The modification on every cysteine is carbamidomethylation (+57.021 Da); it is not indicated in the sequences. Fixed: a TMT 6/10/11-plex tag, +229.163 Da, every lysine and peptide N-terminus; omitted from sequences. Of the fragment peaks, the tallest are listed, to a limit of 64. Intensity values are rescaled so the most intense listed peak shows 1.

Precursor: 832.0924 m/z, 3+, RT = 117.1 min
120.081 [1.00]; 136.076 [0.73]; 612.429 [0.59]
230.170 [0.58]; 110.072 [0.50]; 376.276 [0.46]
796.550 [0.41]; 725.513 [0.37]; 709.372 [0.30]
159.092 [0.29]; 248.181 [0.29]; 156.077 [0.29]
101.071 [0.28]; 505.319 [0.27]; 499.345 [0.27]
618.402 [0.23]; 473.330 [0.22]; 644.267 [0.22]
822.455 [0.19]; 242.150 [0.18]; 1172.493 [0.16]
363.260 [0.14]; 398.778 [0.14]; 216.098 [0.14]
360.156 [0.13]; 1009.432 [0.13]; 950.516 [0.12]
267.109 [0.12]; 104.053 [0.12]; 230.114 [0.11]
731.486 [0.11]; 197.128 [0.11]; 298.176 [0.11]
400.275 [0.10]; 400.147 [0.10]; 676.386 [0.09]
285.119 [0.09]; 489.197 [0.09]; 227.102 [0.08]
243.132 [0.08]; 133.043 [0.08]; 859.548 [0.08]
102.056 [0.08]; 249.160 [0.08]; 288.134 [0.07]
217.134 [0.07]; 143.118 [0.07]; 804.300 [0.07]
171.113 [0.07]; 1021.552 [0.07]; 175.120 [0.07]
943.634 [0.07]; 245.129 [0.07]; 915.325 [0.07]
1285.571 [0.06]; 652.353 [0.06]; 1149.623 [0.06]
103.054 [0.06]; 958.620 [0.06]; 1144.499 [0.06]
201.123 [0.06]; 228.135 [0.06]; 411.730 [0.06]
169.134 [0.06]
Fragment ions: 156.077 = y1 +H | 285.119 = y2 +E | 400.147 = y3 +D | 644.267 = y5 +PF | 804.300 = y6 +C | 400.275 = b2 +GL | 499.345 = b3 +V | 612.429 = b4 +L | 725.513 = b5 +I | 796.550 = b6 +A | 267.109 = y2-H2O | 915.325 = y7-NH3 | 216.098 = internal SQ | 217.134 = internal PF-CO | 242.150 = internal LQ | 245.129 = internal PF | 360.156 = internal PFD | 489.197 = internal PFDE | 101.071 = imm(Q) | 102.056 = imm(E) | 110.072 = imm(H) | 120.081 = imm(F) | 133.043 = imm(C(cam)) | 136.076 = imm(Y) | 230.170 = cleaved tag
Proposed peptides:
- GLVLIAFSQYLQQCPFDEH (secure)
Calculated mass: 2493.2565 Da; Mass error: -0.5 ppm; Share of listed intensity explained: 57%; Bond coverage: 10 of 18; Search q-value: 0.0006; Precursor neutral mass: 2493.255 Da; Peptide ends: one end was not made by the enzyme; Residues whose order the peaks leave open: G1-L2, F7-Q13, P15-F16

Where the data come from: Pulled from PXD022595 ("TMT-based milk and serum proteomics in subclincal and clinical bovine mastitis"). The sample under study is from Bos taurus. The sample: material: serum. Digested with trypsin. Mass spectrometer used: Q Exactive.